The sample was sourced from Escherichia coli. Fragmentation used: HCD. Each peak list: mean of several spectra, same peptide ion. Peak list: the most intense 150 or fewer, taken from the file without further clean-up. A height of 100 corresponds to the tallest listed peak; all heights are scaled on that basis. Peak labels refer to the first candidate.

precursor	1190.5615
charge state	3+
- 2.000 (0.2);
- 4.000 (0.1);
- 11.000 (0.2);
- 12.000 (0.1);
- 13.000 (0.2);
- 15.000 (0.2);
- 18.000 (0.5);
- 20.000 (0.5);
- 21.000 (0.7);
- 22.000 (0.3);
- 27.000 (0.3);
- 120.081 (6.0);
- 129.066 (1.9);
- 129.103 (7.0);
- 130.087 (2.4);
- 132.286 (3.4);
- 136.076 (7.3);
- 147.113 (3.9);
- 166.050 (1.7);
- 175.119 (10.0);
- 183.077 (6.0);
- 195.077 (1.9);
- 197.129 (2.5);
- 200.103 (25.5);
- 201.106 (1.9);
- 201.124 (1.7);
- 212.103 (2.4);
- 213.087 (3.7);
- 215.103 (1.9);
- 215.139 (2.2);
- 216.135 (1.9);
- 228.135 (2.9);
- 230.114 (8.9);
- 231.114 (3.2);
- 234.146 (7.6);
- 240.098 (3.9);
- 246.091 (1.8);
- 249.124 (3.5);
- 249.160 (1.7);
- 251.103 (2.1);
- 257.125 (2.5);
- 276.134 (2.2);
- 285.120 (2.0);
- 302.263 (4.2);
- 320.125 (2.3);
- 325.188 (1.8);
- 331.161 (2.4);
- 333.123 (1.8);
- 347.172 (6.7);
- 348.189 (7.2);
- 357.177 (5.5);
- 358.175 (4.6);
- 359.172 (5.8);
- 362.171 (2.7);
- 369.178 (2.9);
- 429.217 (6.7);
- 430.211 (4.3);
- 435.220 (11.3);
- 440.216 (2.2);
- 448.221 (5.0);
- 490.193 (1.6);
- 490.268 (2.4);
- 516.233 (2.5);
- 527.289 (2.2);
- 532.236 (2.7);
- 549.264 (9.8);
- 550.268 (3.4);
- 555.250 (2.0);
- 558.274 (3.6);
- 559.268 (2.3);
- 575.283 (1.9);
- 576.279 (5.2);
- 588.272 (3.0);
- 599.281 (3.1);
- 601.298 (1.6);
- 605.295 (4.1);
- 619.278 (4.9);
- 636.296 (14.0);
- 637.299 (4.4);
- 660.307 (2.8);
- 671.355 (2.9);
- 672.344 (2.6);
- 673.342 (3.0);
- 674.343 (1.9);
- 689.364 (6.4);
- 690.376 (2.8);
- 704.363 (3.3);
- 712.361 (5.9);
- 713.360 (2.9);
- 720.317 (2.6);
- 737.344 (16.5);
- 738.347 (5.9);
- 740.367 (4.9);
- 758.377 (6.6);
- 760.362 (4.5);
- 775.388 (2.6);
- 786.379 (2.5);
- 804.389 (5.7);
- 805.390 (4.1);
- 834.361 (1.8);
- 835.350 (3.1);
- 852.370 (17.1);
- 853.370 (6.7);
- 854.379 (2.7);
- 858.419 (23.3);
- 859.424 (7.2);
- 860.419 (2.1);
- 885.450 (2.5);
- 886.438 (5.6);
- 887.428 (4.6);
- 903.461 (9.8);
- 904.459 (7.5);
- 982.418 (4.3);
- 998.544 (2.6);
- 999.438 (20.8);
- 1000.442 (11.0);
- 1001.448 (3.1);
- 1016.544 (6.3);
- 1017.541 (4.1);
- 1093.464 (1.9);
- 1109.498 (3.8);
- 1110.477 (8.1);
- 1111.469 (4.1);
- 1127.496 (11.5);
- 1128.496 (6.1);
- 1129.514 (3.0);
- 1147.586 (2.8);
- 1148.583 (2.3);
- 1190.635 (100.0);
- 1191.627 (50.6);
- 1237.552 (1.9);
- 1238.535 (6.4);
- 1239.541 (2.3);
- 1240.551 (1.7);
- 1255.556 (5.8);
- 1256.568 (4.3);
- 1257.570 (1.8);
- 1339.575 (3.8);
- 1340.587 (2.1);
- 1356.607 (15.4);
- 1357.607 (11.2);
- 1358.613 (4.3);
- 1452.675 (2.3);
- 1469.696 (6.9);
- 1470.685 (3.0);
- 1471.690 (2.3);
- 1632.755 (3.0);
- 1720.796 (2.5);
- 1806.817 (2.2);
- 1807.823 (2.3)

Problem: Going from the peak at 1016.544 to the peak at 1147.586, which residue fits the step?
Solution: That is a gap of 131.042, so it matches methionine (M) (residue mass 131.040).

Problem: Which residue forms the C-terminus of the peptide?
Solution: Residue: lysine (K).

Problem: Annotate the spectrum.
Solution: b2+ (200.103), y9+ (999.438), y8+ (852.370), y7+ (737.344), y12+ (1356.607), y6+ (636.296), y10+ (1127.496), y4+ (435.220), y12+ iso1 (1357.607), y9+ iso1 (1000.442), b8+ (903.461), y5+ (549.264), int(TQ) (230.114), y10-NH3+ (1110.477), y2+ (234.146), b8+ iso1 (904.459), Imm-Y (136.076), y3+ (348.189), y1-H2O+ (129.103), y13+ (1469.696), int(NSLN) (429.217), b3+ (347.172), y8+ iso1 (853.370), y11-NH3+ (1238.535), b6+ (689.364), b9+ (1016.544), y10+ iso1 (1128.496), b2-NH3+ (183.077), Imm-F (120.081), y7+ iso1 (738.347), y11+ (1255.556), int(LMN) (359.172), b7+ (804.389), b8-NH3+ (886.438), int(QLD) (357.177), b5+ (576.279), b4+ (448.221), b8-NH3+ iso1 (887.428), int(TQQ) (358.175), y6+ iso1 (637.299), y12+ iso2 (1358.613), y11+ iso1 (1256.568), y9-NH3+ (982.418), b4-H2O+ (430.211), b7+ iso1 (805.390), b9+ iso1 (1017.541), y10-NH3+ iso1 (1111.469), y1+ (147.113), y10-H2O+ (1109.498), y12-NH3+ (1339.575), b5-H2O+ (558.274), int(FT) (249.124), y5+ iso1 (550.268), int(FT-H2O) (231.114), y8-NH3+ (835.350), y9+ iso2 (1001.448), y10+ iso2 (1129.514), y13+ iso1 (1470.685), y14+ (1632.755), y7++ (369.178), b6-H2O+ (671.355), int(LN) (228.135), b6+ iso1 (690.376), b10+ (1147.586), y8+ iso2 (854.379), y5-NH3+ (532.236), y7-NH3+ (720.317), int(QQ) (257.125), b8-H2O+ (885.450), int(LT-H2O) (197.129), b7-H2O+ (786.379), int(TQ-H2O) (212.103), y1-NH3+ (130.087), int(FTQL) (490.268), y3-NH3+ (331.161), b5-H2O+ iso1 (559.268), y16+ iso1 (1807.823), b10+ iso1 (1148.583), y11-NH3+ iso1 (1239.541), y13-NH3+ (1452.675), y13+ iso2 (1471.690), y16+ (1806.817), int(LT) (215.139), int(QF) (276.134), y12-NH3+ iso1 (1340.587), int(SY) (251.103), y10-H2O++ (555.250), int(DV) (215.103), y11-H2O+ (1237.552), b2+ iso1 (201.106), y2-H2O+ (216.135), y8-H2O+ (834.361), int(MN) (246.091), int(MNS) (333.123), y11+ iso2 (1257.570), y11-NH3+ iso2 (1240.551), int(SL) (201.124)

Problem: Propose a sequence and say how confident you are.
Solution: AQFTQLDVLMNSLNSTSSYLTQQFDTSNSNSK
How sure: near certain

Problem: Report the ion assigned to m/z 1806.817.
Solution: m/z 1806.817 = y16+; the last 16 residues (SSYLTQQFDTSNSNSK), charge 1+.

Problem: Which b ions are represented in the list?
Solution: b2, b3, b4, b5, b6, b7, b8, b9 and b10.

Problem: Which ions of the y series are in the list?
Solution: y1, y2, y3, y4, y5, y6, y7, y8, y9, y10, y11, y12, y13, y14 and y16.